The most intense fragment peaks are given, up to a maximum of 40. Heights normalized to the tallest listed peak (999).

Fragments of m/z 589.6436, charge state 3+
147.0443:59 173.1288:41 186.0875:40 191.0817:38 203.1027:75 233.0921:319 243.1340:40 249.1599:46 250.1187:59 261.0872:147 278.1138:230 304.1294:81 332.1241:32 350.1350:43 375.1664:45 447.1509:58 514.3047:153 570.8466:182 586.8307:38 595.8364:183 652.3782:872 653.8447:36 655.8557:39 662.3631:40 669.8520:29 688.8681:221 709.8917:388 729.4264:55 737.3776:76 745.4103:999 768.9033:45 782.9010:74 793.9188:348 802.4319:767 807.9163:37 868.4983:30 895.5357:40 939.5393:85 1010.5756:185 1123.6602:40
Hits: {"YNADYLAARARLAGEL": "probable"}
Formula: C78H123N23O24; Theoretical neutral mass: 1765.9111 Da; Intensity explained: 75%; Bond coverage: 7 of 15; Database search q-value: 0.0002; Neutral mass: 1765.909 Da; Order not fixed by the main ion series: A7-R9, A10-L16
Peak annotations: 745.4103 y14++, 652.3782 y12++, 802.4319 y15++, 709.8917 y13++, 793.9188 y15-NH3++, 278.1138 b2, 1010.5756 y10-NH3, 570.8466 y11++, 514.3047 y10++, 261.0872 b2-NH3, 939.5393 y9-NH3, 250.1187 a2, 447.1509 b4-NH3, 729.4264 y7, 350.1350 int. ADY, 186.0875 int. NA, 243.1340 y2-H2O, 1123.6602 y11-NH3, 332.1241 b3-NH3, 868.4983 y8-NH3

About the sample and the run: Sample preparation did not include digestion with a protease. Data were collected on Q Exactive.